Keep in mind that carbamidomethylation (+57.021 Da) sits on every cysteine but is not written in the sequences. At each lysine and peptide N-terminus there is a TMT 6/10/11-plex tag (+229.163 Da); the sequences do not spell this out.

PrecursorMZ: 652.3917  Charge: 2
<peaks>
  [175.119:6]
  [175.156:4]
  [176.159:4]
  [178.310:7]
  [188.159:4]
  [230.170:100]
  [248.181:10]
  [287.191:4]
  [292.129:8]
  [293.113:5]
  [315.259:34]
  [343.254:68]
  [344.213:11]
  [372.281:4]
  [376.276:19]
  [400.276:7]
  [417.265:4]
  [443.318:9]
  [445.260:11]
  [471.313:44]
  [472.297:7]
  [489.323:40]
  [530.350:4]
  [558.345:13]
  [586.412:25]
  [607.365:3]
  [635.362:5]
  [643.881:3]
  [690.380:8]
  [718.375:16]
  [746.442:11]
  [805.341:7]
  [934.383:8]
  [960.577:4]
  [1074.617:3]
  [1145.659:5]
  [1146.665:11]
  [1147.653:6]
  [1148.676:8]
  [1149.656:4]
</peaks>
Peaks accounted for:
| m/z | ion |
|---|---|
| 376.276 | y(1) |
| 586.412 | y(3) |
| 746.442 | y(4) |
| 960.577 | y(6) |
| 344.213 | b(1) |
| 445.260 | b(2) |
| 558.345 | b(3) |
| 718.375 | b(4) |
| 417.265 | a(2) |
| 530.350 | a(3) |
| 690.380 | a(4) |
| 643.881 | p-NH3²⁺ |
| 230.170 | whole tag |
Best match: NTLCPIK, probability 0.98
Mods: only the fixed ones
Theoretical neutral mass: 1302.7735 Da
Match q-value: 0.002
From protein: Organic solute transporter subunit alpha (Slc51a, Q8R000)
Position in protein: 78-84
Measured neutral mass: 1302.769 Da
Order not fixed by the main ion series: P5-I6

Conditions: This sample is of Mus musculus origin. Recorded for this sample: material: jejunal tissue. The digest was prepared with trypsin. Instrument and fragmentation method: Orbitrap Fusion Lumos, HCD.